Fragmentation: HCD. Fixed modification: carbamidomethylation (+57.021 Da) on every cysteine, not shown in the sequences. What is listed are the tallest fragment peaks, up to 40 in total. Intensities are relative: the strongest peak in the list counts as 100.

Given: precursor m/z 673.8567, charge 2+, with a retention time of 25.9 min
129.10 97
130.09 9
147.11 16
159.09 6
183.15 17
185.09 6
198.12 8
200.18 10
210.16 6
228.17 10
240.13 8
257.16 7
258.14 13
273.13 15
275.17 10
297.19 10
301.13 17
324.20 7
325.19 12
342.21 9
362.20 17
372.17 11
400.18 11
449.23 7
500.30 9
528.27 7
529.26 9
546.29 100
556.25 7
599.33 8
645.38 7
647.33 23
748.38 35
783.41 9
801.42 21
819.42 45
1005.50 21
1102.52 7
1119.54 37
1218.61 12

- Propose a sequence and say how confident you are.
  KVNWATTPSSQK
Probability correct: 99%

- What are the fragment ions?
  546.29 y5, 129.10 y1-H2O, 819.42 y8, 1119.54 y10, 748.38 y7, 647.33 y6, 1005.50 y9, 801.42 b7, 301.13 internal NW, 362.20 y3, 147.11 y1, 273.13 internal NW-CO, 258.14 y2-NH3, 325.19 b3-NH3, 1218.61 y11, 372.17 internal NWA, 400.18 internal PSSQ, 228.17 b2, 275.17 y2, 200.18 a2, 130.09 y1-NH3, 342.21 b3, 783.41 b7-H2O, 529.26 y5-NH3, 599.33 b5, 257.16 y2-H2O, 1102.52 y10-NH3, 528.27 y5-H2O, 324.20 b3-H2O, 449.23 y4, 210.16 b2-H2O, 159.09 immonium W, 185.09 internal PS